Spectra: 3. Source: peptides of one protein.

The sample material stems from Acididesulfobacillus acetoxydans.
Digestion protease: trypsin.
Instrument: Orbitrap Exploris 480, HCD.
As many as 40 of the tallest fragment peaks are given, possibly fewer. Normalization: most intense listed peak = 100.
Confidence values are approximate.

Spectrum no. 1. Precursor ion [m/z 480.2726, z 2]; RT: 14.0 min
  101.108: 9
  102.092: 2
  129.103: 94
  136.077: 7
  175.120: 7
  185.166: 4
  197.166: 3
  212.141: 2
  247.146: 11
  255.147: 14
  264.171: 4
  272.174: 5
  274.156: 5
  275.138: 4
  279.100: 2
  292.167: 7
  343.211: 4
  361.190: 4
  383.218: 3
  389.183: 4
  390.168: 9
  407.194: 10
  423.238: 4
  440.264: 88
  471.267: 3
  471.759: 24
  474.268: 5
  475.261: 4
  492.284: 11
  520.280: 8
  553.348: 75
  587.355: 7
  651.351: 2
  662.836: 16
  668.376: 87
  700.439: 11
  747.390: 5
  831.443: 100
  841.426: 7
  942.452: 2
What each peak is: [(175.12, "y_1"), (272.17, "y_2"), (343.21, "y_3"), (440.26, "y_4"), (553.35, "y_5"), (668.38, "y_6"), (831.44, "y_7"), (292.17, "b_2"), (407.19, "b_3"), (520.28, "b_4"), (255.15, "y_2-NH3"), (423.24, "y_4-NH3"), (651.35, "y_6-NH3"), (274.16, "b_2-H2O"), (275.14, "b_2-NH3"), (389.18, "b_3-H2O"), (390.17, "b_3-NH3"), (101.11, "a_1"), (264.17, "a_2"), (492.28, "a_4"), (471.27, "prec-H2O²⁺"), (471.76, "prec-NH3²⁺"), (279.10, "int(YD)"), (136.08, "imm Y")]
Interpretation: KYDLPAPR
How sure: near certain

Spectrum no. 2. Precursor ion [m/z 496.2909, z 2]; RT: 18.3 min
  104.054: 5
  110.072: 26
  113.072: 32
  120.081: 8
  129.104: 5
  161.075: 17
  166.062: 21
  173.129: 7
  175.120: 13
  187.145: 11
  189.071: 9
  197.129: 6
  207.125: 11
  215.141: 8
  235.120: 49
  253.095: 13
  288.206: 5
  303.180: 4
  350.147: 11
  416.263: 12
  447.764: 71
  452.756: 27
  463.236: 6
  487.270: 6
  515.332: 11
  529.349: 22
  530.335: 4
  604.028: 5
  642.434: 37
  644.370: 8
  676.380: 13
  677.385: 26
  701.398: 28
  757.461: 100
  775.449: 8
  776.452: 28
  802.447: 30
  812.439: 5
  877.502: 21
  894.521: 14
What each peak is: [(175.12, "y_1"), (303.18, "y_3"), (416.26, "y_4"), (529.35, "y_5"), (642.43, "y_6"), (757.46, "y_7"), (894.52, "y_8"), (447.76, "y_8²⁺"), (235.12, "b_2"), (350.15, "b_3"), (463.24, "b_4"), (207.13, "a_2"), (253.10, "int(HD)"), (110.07, "imm H")]
Interpretation: PHDIILAGR
How sure: near certain

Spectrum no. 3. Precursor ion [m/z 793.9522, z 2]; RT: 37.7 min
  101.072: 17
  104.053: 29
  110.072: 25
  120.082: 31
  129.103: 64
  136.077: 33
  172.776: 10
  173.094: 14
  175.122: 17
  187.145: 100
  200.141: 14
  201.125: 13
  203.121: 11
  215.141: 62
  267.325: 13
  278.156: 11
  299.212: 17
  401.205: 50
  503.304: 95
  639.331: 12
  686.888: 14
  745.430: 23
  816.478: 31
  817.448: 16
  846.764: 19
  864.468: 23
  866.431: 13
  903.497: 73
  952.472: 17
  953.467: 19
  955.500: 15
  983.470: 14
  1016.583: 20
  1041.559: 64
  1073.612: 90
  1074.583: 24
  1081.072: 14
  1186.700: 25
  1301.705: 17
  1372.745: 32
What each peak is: [(278.16, "y_2"), (503.30, "y_4"), (745.43, "y_6"), (816.48, "y_7"), (903.50, "y_8"), (1016.58, "y_9"), (1073.61, "y_10"), (1186.70, "y_11"), (1301.71, "y_12"), (1372.75, "y_13"), (686.89, "y_13²⁺"), (215.14, "b_2"), (401.21, "b_4"), (129.10, "y_1-H2O"), (187.15, "a_2"), (201.13, "int(LS)"), (104.05, "imm M")]
Interpretation: TLADLGLSALEPKMK
How sure: near certain

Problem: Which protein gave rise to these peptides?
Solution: Electron transfer flavoprotein subunit beta (DEACI_0459, A0A8S0X370).

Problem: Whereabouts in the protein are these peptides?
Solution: PHDIILAGR (109-117), TLADLGLSALEPKMK (205-219), KYDLPAPR (222-229).

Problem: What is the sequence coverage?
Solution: 32 of 257 residues; coverage 12%.